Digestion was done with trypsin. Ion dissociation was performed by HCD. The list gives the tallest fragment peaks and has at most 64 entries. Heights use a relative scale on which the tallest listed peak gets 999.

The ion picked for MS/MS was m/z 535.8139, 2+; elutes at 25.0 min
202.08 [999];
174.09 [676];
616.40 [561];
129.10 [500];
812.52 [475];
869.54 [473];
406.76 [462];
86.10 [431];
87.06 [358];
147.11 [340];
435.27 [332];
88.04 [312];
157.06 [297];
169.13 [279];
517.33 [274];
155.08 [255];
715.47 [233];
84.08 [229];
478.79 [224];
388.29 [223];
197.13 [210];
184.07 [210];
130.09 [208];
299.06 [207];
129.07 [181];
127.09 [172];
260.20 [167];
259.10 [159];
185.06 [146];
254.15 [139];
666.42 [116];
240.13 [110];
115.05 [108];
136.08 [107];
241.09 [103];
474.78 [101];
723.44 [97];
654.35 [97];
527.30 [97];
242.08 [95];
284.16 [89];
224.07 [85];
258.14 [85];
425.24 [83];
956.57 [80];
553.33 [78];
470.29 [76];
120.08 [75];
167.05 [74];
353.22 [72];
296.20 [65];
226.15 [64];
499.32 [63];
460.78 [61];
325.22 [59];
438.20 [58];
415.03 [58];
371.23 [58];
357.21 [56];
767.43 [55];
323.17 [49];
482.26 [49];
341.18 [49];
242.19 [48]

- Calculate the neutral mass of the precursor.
  Taking the proton mass 1.00728 off the m/z and then multiplying by 2 gives 1069.613 Da.

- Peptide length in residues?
  Residue count: 10.

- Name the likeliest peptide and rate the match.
  NSGPVVEKLK
P(correct): 0.99

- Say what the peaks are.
  84.08 immonium K-17, 86.10 immonium L/I, 87.06 a1, 127.09 int. GP-28, 129.10 y1-18, 130.09 y1-17, 147.11 y1, 155.08 int. GP, 169.13 int. PV-28, 174.09 a2, 184.07 b2-18, 185.06 b2-17, 197.13 int. PV, 202.08 b2, 240.13 int. EK-18, 241.09 b3-18, 242.08 b3-17, 242.19 y2-18, 254.15 int. GPV, 258.14 int. EK, 259.10 b3, 260.20 y2, 296.20 int. PVV, 341.18 int. SGPV, 353.22 int. GPVV, 357.21 int. VEK, 371.23 int. EKL, 388.29 y3, 406.76 y7^2, 425.24 int. PVVE, 435.27 y8^2, 438.20 b5-17, 470.29 int. VEKL, 478.79 y9^2, 499.32 y4-18, 517.33 y4, 527.30 precursor-17^2, 553.33 int. PVVEK, 616.40 y5, 666.42 int. PVVEKL, 715.47 y6, 812.52 y7, 869.54 y8, 956.57 y9

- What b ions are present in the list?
  b2 and b3.

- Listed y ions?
  y1, y2, y3, y4, y5, y6, y7, y8 and y9.